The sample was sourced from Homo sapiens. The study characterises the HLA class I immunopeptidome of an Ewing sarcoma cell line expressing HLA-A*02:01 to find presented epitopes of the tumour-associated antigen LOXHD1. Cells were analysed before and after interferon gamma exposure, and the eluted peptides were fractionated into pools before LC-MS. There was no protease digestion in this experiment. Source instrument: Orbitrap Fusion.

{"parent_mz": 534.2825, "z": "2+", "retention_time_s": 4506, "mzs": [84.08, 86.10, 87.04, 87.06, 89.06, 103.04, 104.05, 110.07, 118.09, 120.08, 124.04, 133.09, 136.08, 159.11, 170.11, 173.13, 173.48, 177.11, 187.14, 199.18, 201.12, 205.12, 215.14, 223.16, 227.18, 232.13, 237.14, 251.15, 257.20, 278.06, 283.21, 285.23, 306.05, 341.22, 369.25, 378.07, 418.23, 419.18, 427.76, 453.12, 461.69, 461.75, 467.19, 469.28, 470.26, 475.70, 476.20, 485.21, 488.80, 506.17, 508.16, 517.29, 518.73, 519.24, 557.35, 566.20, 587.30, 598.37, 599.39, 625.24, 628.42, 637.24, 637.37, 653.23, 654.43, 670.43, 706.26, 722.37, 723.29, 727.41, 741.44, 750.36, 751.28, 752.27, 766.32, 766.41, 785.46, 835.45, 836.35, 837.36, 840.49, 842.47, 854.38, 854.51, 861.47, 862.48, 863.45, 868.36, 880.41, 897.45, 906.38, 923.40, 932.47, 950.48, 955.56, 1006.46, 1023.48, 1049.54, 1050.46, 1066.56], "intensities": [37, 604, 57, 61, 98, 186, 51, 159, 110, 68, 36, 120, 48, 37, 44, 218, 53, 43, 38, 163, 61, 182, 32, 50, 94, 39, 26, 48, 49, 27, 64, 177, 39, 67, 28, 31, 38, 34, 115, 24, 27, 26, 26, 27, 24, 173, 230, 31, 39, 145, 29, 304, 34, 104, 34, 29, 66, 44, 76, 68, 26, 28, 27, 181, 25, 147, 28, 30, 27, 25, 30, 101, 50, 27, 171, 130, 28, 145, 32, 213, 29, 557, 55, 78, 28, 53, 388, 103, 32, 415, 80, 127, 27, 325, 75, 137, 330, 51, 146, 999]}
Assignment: GLMERYLSV [almost certain]
PTMs: none
Mass error: +2.2 ppm
Matched intensity: 25%
Backbone bonds with an ion: 7 of 8
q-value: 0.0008
Protein: Microtubule organization protein AKNA (AKNA, Q7Z591)
Precursor neutral mass: 1066.550 Da
Order taken from the database: G1-L2
Annotated peaks:
86.10,imm. L/I
104.05,imm. M
118.09,y1+
136.08,imm. Y
205.12,y2+
587.30,b5+
637.37,y5+
722.37,a6+
750.36,b6+
766.41,y6+
835.45,a7+
863.45,b7+
897.45,y7+
932.47,b8-H2O+
950.48,b8+